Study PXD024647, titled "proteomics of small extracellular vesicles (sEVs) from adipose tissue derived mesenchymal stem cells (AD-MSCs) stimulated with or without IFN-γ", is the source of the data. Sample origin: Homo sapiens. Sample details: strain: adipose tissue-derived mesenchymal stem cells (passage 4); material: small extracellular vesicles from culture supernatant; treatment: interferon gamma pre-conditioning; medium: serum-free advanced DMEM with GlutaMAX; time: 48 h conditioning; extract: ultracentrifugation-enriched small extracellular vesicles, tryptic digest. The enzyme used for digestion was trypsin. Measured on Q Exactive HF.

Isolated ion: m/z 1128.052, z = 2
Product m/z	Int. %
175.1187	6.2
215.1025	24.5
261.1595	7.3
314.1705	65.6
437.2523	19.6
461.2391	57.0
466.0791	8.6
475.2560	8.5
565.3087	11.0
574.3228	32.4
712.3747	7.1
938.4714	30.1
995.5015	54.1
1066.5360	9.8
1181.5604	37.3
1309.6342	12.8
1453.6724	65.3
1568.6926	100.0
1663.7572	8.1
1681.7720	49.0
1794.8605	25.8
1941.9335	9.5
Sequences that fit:
#1 DVVFLIDGSQS(fo)AGPEFQYVR (confidence 0.90)
Formula: C102H151N25O33 | Monoisotopic mass: 2254.0906 Da | Intensity explained: 95% | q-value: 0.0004 | Protein: Collagen alpha-3(VI) chain (COL6A3, P12111) | Residues: 1233-1252 | Protein's organism: Homo sapiens | Order taken from the database: D1-V2, G8-Q10, P14-E15, Y18-V19
Peak annotations: 175.1187 = y1+, 215.1025 = b2+, 261.1595 = int. FL, 314.1705 = b3+, 437.2523 = y3+, 461.2391 = b4+, 565.3087 = y4+, 574.3228 = b5+, 712.3747 = y5+, 938.4714 = y7+, 995.5015 = y8+, 1066.5360 = y9+, 1181.5604 = y10+, 1453.6724 = y13+, 1568.6926 = y14+, 1663.7572 = y15-H2O+, 1681.7720 = y15+, 1794.8605 = y16+, 1941.9335 = y17+